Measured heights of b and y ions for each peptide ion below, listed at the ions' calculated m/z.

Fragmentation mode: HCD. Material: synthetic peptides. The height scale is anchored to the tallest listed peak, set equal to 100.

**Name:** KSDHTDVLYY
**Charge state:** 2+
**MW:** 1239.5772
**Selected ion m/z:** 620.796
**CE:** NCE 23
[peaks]
182.081 : 19 = y1
331.161 : 1 = b3
342.651 : 1 = b6^2+
345.145 : 49 = y2
392.185 : 4 = b7^2+
448.727 : 28 = b8^2+
458.229 : 4 = y3
468.220 : 3 = b4
530.259 : 100 = b9^2+
569.268 : 2 = b5
684.295 : 2 = b6
773.372 : 1 = y6
783.363 : 15 = b7
896.447 : 76 = b8
910.430 : 1 = y7
1059.510 : 26 = b9
1112.490 : 1 = y9
//

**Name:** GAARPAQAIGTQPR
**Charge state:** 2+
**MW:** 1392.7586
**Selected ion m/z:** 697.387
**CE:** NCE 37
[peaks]
129.066 : 12 = b2
175.119 : 20 = y1
272.172 : 9 = y2
356.204 : 39 = b4
362.198 : 14 = b8^2+
519.788 : 12 = y10^2+
558.299 : 15 = y5
723.390 : 15 = b8
742.421 : 14 = y7
836.474 : 11 = b9
941.516 : 16 = y9
994.543 : 17 = b11
1038.569 : 100 = y10
1122.601 : 23 = b12
//

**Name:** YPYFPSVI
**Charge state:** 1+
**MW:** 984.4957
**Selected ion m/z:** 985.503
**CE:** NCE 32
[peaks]
132.102 : 2 = y1
231.170 : 12 = y2
261.123 : 100 = b2
318.202 : 3 = y3
415.255 : 46 = y4
424.187 : 56 = b3
562.324 : 17 = y5
571.255 : 35 = b4
668.308 : 2 = b5
755.340 : 2 = b6
822.440 : 2 = y7
//

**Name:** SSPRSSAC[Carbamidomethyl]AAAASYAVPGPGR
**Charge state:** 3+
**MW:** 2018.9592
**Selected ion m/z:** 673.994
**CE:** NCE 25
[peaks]
242.137 : 2 = y5^2+
386.215 : 1 = y4
452.701 : 3 = b9^2+
483.267 : 36 = y5
488.219 : 7 = b10^2+
523.738 : 8 = b11^2+
559.256 : 6 = b12^2+
582.336 : 10 = y6
602.772 : 6 = b13^2+
653.373 : 11 = y7
674.327 : 100 = y14^2+
684.304 : 3 = b14^2+
719.823 : 7 = b15^2+
769.357 : 3 = b16^2+
816.436 : 6 = y8
894.920 : 1 = b19^2+
903.468 : 7 = y9
974.505 : 4 = y10
1045.542 : 1 = y11
1046.468 : 3 = b11
1117.505 : 2 = b12
//

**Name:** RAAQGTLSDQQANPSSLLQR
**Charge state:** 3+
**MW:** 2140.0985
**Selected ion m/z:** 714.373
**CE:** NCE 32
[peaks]
175.119 : 8 = y1
228.146 : 2 = b2
293.159 : 2 = b6^2+
299.183 : 6 = b3
303.178 : 9 = y2
349.701 : 3 = b7^2+
393.217 : 4 = b8^2+
400.735 : 26 = y7^2+
416.262 : 10 = y3
427.241 : 12 = b4
450.730 : 5 = b9^2+
457.756 : 3 = y8^2+
484.263 : 5 = b5
514.760 : 7 = b10^2+
529.346 : 5 = y4
557.304 : 2 = y10^2+
578.789 : 16 = b11^2+
585.310 : 17 = b6
614.307 : 13 = b12^2+
616.378 : 13 = y5
698.394 : 34 = b7
703.410 : 15 = y6
719.855 : 1 = b14^2+
785.426 : 22 = b8
800.462 : 100 = y7
900.453 : 30 = b9
914.505 : 43 = y8
985.543 : 29 = y9
1028.512 : 19 = b10
1113.601 : 6 = y10
1156.571 : 6 = b11
1227.608 : 7 = b12
1241.660 : 1 = y11
1341.651 : 9 = b13
1443.719 : 1 = y13
//

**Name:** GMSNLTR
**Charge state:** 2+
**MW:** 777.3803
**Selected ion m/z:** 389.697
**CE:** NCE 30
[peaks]
175.119 : 31 = y1
189.069 : 11 = b2
276.167 : 14 = y2
389.251 : 58 = y3
503.294 : 16 = y4
590.326 : 100 = y5
//

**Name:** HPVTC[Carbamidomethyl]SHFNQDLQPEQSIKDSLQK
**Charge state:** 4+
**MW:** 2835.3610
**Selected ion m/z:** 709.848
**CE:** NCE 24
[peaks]
147.113 : 27 = y1
235.119 : 45 = b2
410.182 : 35 = b7^2+
441.856 : 8 = b11^3+
475.287 : 20 = y4
483.716 : 19 = b8^2+
523.796 : 15 = y9^2+
540.738 : 8 = b9^2+
590.314 : 18 = y5
604.767 : 11 = b10^2+
636.843 : 85 = y11^2+
662.280 : 44 = b11^2+
669.299 : 9 = b17^3+
700.873 : 53 = y12^2+
718.409 : 22 = y6
718.822 : 31 = b12^2+
757.415 : 14 = y13^2+
782.852 : 100 = b13^2+
788.034 : 8 = b20^3+
801.385 : 9 = y20^3+
814.928 : 22 = y14^2+
819.357 : 8 = b7
835.068 : 31 = y21^3+
868.090 : 25 = y22^3+
878.957 : 17 = y15^2+
897.426 : 20 = b23^3+
900.441 : 98 = y23^3+
918.525 : 9 = y8
935.979 : 21 = y16^2+
1009.513 : 15 = y17^2+
1046.584 : 13 = y9
1175.627 : 10 = y10
1272.679 : 27 = y11
//

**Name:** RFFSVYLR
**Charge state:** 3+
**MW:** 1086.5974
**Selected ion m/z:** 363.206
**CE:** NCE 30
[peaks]
175.119 : 49 = y1
226.137 : 2 = y3^2+
288.203 : 35 = y2
304.177 : 24 = b2
451.266 : 100 = y3
538.277 : 47 = b4
550.335 : 13 = y4
637.367 : 11 = y5
//

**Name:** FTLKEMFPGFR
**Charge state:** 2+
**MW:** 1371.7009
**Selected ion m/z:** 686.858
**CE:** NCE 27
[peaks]
175.119 : 7 = y1
249.123 : 16 = b2
362.207 : 2 = b3
379.209 : 2 = y3
476.262 : 42 = y4
490.302 : 9 = b4
506.258 : 38 = y8^2+
562.800 : 46 = y9^2+
613.324 : 24 = y10^2+
619.345 : 22 = b5
623.330 : 28 = y5
750.385 : 12 = b6
754.370 : 51 = y6
883.413 : 100 = y7
897.454 : 14 = b7
1011.508 : 36 = y8
1124.592 : 14 = y9
1198.597 : 1 = b10
//

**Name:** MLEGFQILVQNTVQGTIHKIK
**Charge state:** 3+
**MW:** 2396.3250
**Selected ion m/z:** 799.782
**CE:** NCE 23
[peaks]
147.113 : 5 = y1
245.132 : 33 = b2
374.174 : 8 = b3
431.196 : 5 = b4
578.264 : 5 = b5
619.864 : 6 = y11^2+
706.323 : 6 = b6
733.428 : 11 = y13^2+
789.970 : 38 = y14^2+
846.512 : 26 = y15^2+
910.541 : 39 = y16^2+
924.562 : 7 = y8
984.075 : 5 = y17^2+
1012.586 : 57 = y18^2+
1069.575 : 7 = b19^2+
1077.108 : 100 = y19^2+
1133.650 : 16 = y20^2+
//

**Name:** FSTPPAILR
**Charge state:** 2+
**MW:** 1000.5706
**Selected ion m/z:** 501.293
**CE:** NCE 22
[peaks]
175.119 : 1 = y1
235.108 : 13 = b2
285.192 : 4 = y5^2+
288.203 : 2 = y2
333.719 : 100 = y6^2+
336.155 : 4 = b3
384.242 : 40 = y7^2+
401.287 : 1 = y3
427.758 : 1 = y8^2+
433.208 : 1 = b4
472.324 : 2 = y4
569.377 : 26 = y5
601.298 : 1 = b6
666.430 : 65 = y6
714.382 : 1 = b7
767.477 : 22 = y7
854.509 : 8 = y8
//

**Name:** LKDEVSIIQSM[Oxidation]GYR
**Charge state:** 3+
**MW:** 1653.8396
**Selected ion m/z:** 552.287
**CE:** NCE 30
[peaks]
175.119 : 17 = y1
242.186 : 5 = b2
315.139 : 9 = y5^2+
338.182 : 4 = y2
357.213 : 9 = b3
379.169 : 10 = y6^2+
393.224 : 4 = b7^2+
395.204 : 29 = y3
435.711 : 16 = y7^2+
486.256 : 5 = b4
542.239 : 20 = y4
585.324 : 13 = b5
629.271 : 100 = y5
672.356 : 47 = b6
757.330 : 94 = y6
771.385 : 5 = y13^2+
785.440 : 90 = b7
870.414 : 25 = y7
898.524 : 16 = b8
//